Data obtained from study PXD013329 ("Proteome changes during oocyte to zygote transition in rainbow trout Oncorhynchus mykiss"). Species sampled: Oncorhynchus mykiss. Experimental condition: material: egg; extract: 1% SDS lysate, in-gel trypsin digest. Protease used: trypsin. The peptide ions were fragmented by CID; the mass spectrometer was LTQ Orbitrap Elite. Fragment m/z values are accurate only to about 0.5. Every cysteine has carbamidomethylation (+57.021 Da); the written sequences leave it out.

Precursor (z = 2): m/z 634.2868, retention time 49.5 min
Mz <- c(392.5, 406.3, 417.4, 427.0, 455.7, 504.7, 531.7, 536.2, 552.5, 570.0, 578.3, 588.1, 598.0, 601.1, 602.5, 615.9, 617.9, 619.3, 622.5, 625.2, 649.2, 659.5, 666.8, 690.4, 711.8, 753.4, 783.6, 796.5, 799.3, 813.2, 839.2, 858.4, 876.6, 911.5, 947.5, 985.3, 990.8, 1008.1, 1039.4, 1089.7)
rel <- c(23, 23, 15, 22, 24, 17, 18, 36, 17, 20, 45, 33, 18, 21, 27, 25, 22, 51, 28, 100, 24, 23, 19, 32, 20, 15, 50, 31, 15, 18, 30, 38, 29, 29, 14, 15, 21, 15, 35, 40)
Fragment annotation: y6 at 578.3; y7 +A at 649.2; y8 +F at 796.5; y9 +D at 911.5; b6 at 619.3; b7 +A at 690.4; b9 +SV at 876.6; b10 +A at 947.5; b12 +AA at 1089.7; b9-18 at 858.4; precursor-18^2 at 625.2
Proposed peptide: STAPDFASVAAAC
Match confidence: 0.99
Mods: only the fixed ones; Molecular formula: C53H82N14O20S; Mass error: +3.1 ppm; Explained intensity: 39%; Bonds covered: 7 of 12; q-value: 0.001; Specificity: one end was not made by the enzyme; Order taken from the database: S1-P4, S8-V9